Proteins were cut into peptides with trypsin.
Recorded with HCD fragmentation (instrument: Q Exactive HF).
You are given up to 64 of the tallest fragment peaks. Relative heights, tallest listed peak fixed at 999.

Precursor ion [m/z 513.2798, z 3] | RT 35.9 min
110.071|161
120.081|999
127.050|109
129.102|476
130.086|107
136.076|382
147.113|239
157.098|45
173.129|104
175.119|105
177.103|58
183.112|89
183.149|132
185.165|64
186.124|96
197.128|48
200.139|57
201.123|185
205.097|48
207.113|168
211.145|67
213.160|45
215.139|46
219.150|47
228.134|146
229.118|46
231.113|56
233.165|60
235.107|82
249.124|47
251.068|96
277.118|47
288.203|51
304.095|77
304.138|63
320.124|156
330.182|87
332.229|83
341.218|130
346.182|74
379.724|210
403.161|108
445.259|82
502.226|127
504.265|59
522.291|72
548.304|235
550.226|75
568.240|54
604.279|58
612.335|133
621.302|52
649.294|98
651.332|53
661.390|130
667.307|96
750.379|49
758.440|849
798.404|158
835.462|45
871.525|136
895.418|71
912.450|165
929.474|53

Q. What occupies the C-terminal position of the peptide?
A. Lysine (K)

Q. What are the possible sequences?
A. FGDFTVLPLSEGKK, probability 0.99

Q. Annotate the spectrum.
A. 147.113 y1 | 332.229 y3 | 548.304 y5 | 661.390 y6 | 758.440 y7 | 379.724 y7^2 | 871.525 y8 | 205.097 b2 | 320.124 b3 | 568.240 b5 | 667.307 b6 | 129.102 y1-H2O | 130.086 y1-NH3 | 550.226 b5-H2O | 649.294 b6-H2O | 177.103 a2 | 173.129 internal TV-CO | 183.112 internal TV-H2O | 183.149 internal LP-CO | 185.165 internal VL-CO | 186.124 internal GK | 201.123 internal TV | 211.145 internal LP | 213.160 internal VL | 231.113 internal FT-H2O | 249.124 internal FT | 612.335 internal PLSEGK | 120.081 imm. F

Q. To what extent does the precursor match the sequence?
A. The theoretical m/z is 513.2802, which gives an error of -0.8 ppm.